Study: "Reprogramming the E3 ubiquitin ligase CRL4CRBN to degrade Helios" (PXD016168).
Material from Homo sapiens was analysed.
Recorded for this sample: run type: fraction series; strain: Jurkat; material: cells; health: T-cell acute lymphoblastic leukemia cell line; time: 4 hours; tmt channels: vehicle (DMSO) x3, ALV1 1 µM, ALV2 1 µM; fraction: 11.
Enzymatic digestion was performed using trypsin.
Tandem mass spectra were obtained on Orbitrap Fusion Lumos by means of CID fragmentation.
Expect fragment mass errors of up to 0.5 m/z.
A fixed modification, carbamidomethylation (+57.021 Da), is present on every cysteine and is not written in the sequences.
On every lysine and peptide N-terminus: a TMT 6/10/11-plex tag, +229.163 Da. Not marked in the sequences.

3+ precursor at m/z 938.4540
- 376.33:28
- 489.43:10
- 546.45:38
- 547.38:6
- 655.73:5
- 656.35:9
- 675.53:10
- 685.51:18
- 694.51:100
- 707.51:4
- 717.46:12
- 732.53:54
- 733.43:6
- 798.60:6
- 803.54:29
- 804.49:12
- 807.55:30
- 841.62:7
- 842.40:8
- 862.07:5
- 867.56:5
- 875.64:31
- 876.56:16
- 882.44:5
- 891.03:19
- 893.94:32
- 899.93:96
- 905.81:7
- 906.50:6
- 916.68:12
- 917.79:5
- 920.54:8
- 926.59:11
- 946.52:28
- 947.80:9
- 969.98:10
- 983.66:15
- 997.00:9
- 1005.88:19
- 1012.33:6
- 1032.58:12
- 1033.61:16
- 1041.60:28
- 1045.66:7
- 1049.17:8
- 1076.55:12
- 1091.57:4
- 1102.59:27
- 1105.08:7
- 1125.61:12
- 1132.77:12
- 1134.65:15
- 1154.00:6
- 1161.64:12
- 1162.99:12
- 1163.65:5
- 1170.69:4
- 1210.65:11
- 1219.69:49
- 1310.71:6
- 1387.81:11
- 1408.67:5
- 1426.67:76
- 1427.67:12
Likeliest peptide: SDDGLSAASS[+79.9663]PEPGTSELAGEGLK, probability 95%
Modifications: phosphorylation on S10
Molecular formula: C109[13C]8H192N27[15N]2O48P
Error: -0.7 ppm
Share of listed intensity explained: 71%
Bonds covered: 16 of 23
Protein's organism: Homo sapiens
Precursor neutral mass: 2812.340 Da
Order not shown by the fragments: S1-D3, G4-L5, S6-A7, P11-E12, P13-T15
Ions assigned: y1+ +K 376.33 | y2+ +L 489.43 | y3+ +G 546.45 | y4+ +E 675.53 | y5+ +G 732.53 | y6+ +A 803.54 | y7+ +L 916.68 | y8+ +E 1045.66 | y9+ +S 1132.77 | y12+ +PGT 1387.81 | y12++ 694.51 | y14++ +PE 807.55 | y15++ +S[+79.9663] 891.03 | y17++ +AS 969.98 | y19++ +SA 1049.17 | b3+ +SDD 547.38 | b5+ +GL 717.46 | b7+ +SA 875.64 | b8+ +A 946.52 | b9+ +S 1033.61 | b12+ +S[+79.9663]PE 1426.67 | b15++ +PGT 841.62 | b19++ 1041.60 | b22++ +GEG 1162.99 | b23++ +L 1219.69 | y12-H2O++ 685.51 | y14-H2O++ 798.60 | b10-H3PO4+ 1102.59 | b12-H2O+ 1408.67 | b19-H2O++ 1032.58 | b22-H2O++ 1154.00 | b23-H3PO4++ 1170.69 | b23-H2O++ 1210.65 | y18++ or b18++ 1005.88 | y5+ isotope 733.43 | b7+ isotope 876.56 | y7+ isotope 917.79 | b12+ isotope 1427.67